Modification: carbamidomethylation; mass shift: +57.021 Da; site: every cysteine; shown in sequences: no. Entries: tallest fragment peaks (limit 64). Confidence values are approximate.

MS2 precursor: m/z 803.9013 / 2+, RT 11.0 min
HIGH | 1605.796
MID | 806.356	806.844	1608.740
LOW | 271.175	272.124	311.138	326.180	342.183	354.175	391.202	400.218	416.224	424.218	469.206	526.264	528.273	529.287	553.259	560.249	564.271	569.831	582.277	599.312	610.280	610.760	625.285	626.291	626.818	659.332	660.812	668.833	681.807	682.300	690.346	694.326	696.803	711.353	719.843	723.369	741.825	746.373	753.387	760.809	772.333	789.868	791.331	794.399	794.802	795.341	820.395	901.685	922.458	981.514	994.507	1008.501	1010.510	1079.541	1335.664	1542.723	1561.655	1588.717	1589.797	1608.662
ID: (ac)-TKQQAPSTIGYADGK
Match confidence: 0.50
Alternatives: TK(ac)QQAPSTIGYADGK - 0.40
The fragments leave the site open.
Protein's organism: Akkermansia muciniphila
Peak identities (top candidate): 400.218 = b3, 528.273 = b4, 553.259 = y5, 582.277 = b5-NH3, 599.312 = b5, 610.280 = y6, 659.332 = y13-H2O²⁺, 723.369 = y7, 1008.501 = y10, 1079.541 = y11, 1335.664 = y13

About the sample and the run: The sample was sourced from Akkermansia muciniphila ATCC BAA-835. Digestion enzyme: trypsin. What were the spectra measured on? timsTOF Pro.